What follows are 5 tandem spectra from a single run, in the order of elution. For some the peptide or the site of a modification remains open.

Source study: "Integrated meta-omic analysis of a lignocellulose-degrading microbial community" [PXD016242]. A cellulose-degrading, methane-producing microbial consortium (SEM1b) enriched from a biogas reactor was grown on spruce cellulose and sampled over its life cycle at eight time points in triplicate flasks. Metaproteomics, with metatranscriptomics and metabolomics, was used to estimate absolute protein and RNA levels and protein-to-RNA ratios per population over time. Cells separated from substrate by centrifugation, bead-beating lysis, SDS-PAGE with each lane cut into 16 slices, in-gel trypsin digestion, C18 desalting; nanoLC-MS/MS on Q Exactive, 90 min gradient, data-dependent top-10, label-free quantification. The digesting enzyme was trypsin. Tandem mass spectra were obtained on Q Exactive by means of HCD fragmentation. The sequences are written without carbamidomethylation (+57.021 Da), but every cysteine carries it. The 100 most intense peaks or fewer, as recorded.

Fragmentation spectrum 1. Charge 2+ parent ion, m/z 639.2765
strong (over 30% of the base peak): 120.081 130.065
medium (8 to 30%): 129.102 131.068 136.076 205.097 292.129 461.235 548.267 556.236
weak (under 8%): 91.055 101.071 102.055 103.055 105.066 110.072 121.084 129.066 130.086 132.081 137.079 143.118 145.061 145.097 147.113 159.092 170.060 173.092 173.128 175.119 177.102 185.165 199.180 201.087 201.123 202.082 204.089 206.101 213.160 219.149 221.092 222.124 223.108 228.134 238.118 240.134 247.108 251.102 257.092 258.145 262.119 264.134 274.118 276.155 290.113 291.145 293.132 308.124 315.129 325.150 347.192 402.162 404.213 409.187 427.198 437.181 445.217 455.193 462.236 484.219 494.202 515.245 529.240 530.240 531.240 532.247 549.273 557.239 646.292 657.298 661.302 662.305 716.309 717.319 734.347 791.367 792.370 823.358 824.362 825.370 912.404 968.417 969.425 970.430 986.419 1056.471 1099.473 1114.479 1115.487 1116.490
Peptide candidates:
1. FGSYGW(diox)SGGAEK - likely, 65%
Measured neutral mass: 1276.538 Da
Peak labels: immonium F at 120.08; b2 at 205.10; immonium Y at 136.08; y6 at 548.27; y1-H2O at 129.10; b3 at 292.13; y5 at 461.24; a2 at 177.10; internal SY-CO at 223.11; y1 at 147.11; immonium F+i at 121.08; b3-H2O at 274.12; internal SY at 251.10; a4 at 427.20; y1-NH3 at 130.09; y2 at 276.16; immonium W at 159.09; y6-NH3 at 531.24; y2-H2O at 258.15; y6+i at 549.27; y4 at 404.21; b4-H2O at 437.18; immonium E at 102.06; y8 at 823.36; internal GSY-H2O at 290.11; internal AE-CO at 173.09; internal YG at 221.09; b2+i at 206.10; y9-H2O at 968.42; internal GS at 145.06; b4 at 455.19; internal GA-CO at 101.07; y8+i at 824.36; a3 at 264.13; y5+i at 462.24; y3 at 347.19; internal GGAE at 315.13; internal AE at 201.09; b3+i at 293.13; internal SGG at 202.08; b5-H2O at 494.20; immonium Y+i at 137.08; y8+2i at 825.37; internal GSY at 308.12; internal GA at 129.07; y9 at 986.42

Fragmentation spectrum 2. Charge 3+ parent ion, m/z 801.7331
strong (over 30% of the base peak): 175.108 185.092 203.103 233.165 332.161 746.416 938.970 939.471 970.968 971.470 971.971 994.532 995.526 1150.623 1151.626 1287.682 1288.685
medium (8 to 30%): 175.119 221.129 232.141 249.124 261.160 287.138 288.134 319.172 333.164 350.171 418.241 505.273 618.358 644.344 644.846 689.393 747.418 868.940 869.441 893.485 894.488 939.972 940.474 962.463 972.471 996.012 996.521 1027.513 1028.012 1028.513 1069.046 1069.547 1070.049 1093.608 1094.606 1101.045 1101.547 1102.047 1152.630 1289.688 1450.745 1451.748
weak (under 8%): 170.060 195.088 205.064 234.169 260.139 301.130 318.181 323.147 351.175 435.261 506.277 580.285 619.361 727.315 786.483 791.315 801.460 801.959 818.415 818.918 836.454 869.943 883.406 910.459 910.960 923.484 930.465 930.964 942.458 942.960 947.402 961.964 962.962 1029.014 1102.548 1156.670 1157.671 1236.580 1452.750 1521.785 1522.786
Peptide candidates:
1. TNFIGMTNAYHGVTFGALSVSGR as its M+3 isotope - very likely, 90%
2. TN(deam)FIGMTNAYHGVTFGALSVSGR as its M+2 isotope - long shot, 5%
The extra dalton could be deamidation or an isotope peak.
Intensity explained: 36%
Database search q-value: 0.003
Measured neutral mass: 2402.177 Da (M+3 peak)
Peak labels (best match): y12 at 1150.62; y10 at 994.53; y12+i at 1151.63; y13 at 1287.68; y8 at 746.42; y13+i at 1288.69; y5 at 505.27; y9 at 893.49; y13²⁺ at 644.34; y14 at 1450.75; y12+2i at 1152.63; y17²⁺+i at 869.44; y6 at 618.36; y3 at 319.17; y17²⁺ at 868.94; y13²⁺+i at 644.85; y8+i at 747.42; y13+2i at 1289.69; y14+i at 1451.75; y9+i at 894.49; y7 at 689.39; y11 at 1093.61; internal TNA at 287.14; y4 at 418.24; y2 at 232.14; y11+i at 1094.61; y1 at 175.12; y16²⁺+i at 818.92; y17²⁺+2i at 869.94; y16²⁺ at 818.42; internal FIG at 318.18; y5+i at 506.28; y14+2i at 1452.75; y15 at 1521.79; b17-NH3²⁺ at 883.41; y6+i at 619.36; y15+i at 1522.79

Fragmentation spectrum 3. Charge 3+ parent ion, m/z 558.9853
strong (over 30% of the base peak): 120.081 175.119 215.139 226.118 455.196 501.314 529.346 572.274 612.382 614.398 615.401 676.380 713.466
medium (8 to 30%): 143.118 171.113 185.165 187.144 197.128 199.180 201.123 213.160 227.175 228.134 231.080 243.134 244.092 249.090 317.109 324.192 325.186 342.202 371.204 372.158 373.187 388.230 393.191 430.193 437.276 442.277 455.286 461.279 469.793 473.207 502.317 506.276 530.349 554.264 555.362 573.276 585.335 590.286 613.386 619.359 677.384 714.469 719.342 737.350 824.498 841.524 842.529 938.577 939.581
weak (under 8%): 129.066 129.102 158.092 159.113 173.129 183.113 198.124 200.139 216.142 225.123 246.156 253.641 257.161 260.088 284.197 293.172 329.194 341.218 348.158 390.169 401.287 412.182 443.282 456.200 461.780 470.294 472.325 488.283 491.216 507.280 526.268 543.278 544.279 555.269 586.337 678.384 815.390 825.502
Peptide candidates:
1. EIVILGSGDIGLIM(ox)AR as its M+2 isotope - near certain, 99%
Intensity explained: 28%
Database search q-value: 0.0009
Measured neutral mass: 1673.934 Da (M+2 peak)
Peak labels: a2 at 215.14; y6 at 676.38; y6-CH4SO at 612.38; y1 at 175.12; b2 at 243.13; y4 at 506.28; b3 at 342.20; y4-CH4SO at 442.28; y6-CH4SO+i at 613.39; y3 at 393.19; y6+i at 677.38; b4 at 455.29; b3-H2O at 324.19; internal GSGD at 317.11; b4-H2O at 437.28; y5-CH4SO at 555.36; y5 at 619.36; y4+i at 507.28; y3-CH4SO at 329.19; y1-NH3 at 158.09; y2 at 246.16; internal SGD at 260.09; y4²⁺ at 253.64; internal ILG at 284.20; y4-CH4SO+i at 443.28; b2-H2O at 225.12; y6+2i at 678.38; a2+i at 216.14

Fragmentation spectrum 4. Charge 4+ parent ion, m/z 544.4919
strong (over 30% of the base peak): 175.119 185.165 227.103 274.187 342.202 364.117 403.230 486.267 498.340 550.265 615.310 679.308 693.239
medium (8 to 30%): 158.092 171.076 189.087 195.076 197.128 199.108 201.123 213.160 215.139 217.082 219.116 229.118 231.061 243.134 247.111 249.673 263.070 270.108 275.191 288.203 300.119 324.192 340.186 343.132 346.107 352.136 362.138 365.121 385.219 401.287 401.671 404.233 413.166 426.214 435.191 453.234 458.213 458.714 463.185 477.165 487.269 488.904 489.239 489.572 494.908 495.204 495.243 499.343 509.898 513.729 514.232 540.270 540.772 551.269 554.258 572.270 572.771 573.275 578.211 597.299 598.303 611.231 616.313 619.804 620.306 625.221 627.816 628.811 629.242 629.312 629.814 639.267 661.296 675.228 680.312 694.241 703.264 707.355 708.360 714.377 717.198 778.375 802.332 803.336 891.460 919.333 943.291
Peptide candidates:
1. ADMVDDEELIELVEM(ox)EVR + an aluminium ion in place of three protons (+23.958 Da) (site open) - very likely, 90%
Measured neutral mass: 2173.938 Da
Peak labels: y2 at 274.19; y1 at 175.12; y3 at 403.23; y4 at 550.27; y4-CH4SO at 486.27; internal ELV at 342.20; y3-H2O at 385.22; y5 at 703.26; y7²⁺ at 458.21; y5-CH4SO at 639.27; y8-H2O²⁺ at 513.73; y4+i at 551.27; y7²⁺+i at 458.71; y6 at 802.33; y5-H2O²⁺ at 343.13; internal ELV-H2O at 324.19; y2+i at 275.19; y3+i at 404.23; y5²⁺ at 352.14; y8-H2O²⁺+i at 514.23; y1-NH3 at 158.09; y4-CH4SO+i at 487.27; y7-CH4SO²⁺ at 426.21; y6+i at 803.34; internal ELVE(al) at 495.20; y6²⁺ at 401.67

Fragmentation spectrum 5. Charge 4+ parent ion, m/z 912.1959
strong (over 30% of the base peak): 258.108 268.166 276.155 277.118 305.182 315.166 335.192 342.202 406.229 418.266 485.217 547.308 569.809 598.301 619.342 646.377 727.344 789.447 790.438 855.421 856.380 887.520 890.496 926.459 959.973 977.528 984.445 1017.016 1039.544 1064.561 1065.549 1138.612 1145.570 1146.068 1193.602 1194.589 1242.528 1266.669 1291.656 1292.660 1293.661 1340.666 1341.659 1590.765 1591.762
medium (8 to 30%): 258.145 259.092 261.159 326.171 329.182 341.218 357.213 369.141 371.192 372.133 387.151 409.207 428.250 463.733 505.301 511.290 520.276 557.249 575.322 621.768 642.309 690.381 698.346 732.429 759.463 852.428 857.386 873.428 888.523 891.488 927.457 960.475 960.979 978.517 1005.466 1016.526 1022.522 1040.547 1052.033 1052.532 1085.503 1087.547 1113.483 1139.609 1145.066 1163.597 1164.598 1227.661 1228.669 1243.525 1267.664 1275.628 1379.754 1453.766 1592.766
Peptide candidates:
1. SM(ox)HLLEEQEELDAALNTLSDLDDEVNKWIEK as its M+2 isotope - very likely, 95%
Intensity explained: 28%
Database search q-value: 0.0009
Measured neutral mass: 3644.754 Da (M+2 peak)
Peak labels: internal DAA at 258.11; b5 at 598.30; y13 at 1590.77; y20²⁺+i at 1145.57; b6 at 727.34; y20²⁺+2i at 1146.07; b10 at 1242.53; b4 at 485.22; y16²⁺ at 959.97; b8 at 984.45; b7 at 856.38; y13+i at 1591.76; y2 at 276.16; y10 at 1275.63; y16²⁺+i at 960.48; b9 at 1113.48; y18²⁺ at 1052.03; b9²⁺ at 557.25; y18²⁺+i at 1052.53; y20²⁺ at 1145.07; internal EEQ at 387.15; y2-H2O at 258.15; y16²⁺+2i at 960.98; b10²⁺ at 621.77; internal EEQ-H2O at 369.14; y13+2i at 1592.77; b10+i at 1243.53; y19²⁺ at 1087.55; y4 at 575.32; internal LNT at 329.18; b3 at 372.13; y14²⁺ at 852.43; internal LDAA at 371.19; b7+i at 857.39